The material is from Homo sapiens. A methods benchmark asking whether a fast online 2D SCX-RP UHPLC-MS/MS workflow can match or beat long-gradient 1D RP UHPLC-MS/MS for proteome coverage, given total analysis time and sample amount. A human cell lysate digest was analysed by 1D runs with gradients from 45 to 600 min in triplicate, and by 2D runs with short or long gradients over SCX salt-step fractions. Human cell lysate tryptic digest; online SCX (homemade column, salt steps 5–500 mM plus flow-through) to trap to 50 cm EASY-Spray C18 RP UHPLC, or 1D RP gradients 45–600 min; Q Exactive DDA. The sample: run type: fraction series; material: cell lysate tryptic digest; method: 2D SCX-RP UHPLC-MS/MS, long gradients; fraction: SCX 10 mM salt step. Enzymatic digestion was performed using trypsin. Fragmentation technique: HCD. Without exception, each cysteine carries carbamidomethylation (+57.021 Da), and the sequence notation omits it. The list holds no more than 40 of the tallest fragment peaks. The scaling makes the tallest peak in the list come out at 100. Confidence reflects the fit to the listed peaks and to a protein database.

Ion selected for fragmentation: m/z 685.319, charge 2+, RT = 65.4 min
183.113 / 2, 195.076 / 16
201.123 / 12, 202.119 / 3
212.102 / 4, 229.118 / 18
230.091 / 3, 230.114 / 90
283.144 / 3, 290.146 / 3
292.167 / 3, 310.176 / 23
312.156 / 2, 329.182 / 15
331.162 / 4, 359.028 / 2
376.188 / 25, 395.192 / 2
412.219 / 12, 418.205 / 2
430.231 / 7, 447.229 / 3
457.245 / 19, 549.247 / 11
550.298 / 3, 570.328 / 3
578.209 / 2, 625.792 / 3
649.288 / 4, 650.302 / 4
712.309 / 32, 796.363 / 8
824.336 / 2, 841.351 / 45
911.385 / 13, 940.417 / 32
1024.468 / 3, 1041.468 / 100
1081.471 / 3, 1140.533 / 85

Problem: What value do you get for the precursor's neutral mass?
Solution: The value is 1368.623 Da, the product of (m/z − 1.00728) and 2.

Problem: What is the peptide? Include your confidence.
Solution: TQVTVQ[Deamidated]YMQDR (probable)

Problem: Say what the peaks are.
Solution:
m/z 290.146: y2
m/z 418.205: y3
m/z 549.247: y4
m/z 712.309: y5
m/z 841.351: y6
m/z 940.417: y7
m/z 1041.468: y8
m/z 1140.533: y9
m/z 230.114: b2
m/z 329.182: b3
m/z 430.231: b4
m/z 625.792: y10-H2O++
m/z 212.102: b2-H2O
m/z 312.156: b3-NH3
m/z 412.219: b4-H2O
m/z 202.119: a2
m/z 183.113: internal VT-H2O
m/z 201.123: internal VT
m/z 229.118: internal VQ[Deamidated]